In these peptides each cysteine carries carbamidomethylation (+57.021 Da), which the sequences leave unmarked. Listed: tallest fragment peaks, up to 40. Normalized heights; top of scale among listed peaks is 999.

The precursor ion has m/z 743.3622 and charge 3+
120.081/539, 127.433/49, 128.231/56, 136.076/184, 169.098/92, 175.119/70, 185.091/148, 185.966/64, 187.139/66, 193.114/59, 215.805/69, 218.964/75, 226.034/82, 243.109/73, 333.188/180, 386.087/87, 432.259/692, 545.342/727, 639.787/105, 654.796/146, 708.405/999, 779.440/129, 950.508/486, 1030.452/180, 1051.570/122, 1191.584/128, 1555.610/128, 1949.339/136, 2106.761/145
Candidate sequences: {"DPPPYN(+0.98)LTMFTGNAYIVASR": "90%"}
Mods: deamidation on N6
Mass error: +1.3 ppm
Share of listed intensity explained: 73%
Bonds covered: 8 of 19
Observed mass: 2227.065 Da
Residues whose order the peaks leave open: D1-M9, F10-T11, G12-N13, A18-S19
Matched peaks:
708.41	y6
545.34	y5
432.26	y4
120.08	imm. F
950.51	y9
136.08	imm. Y
333.19	y3
1030.45	b9
185.09	a2
779.44	y7
243.11	int(GNA)
175.12	y1

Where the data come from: Sample source (organism): Homo sapiens. The proteins underwent trypsin digestion. Fragmentation = HCD.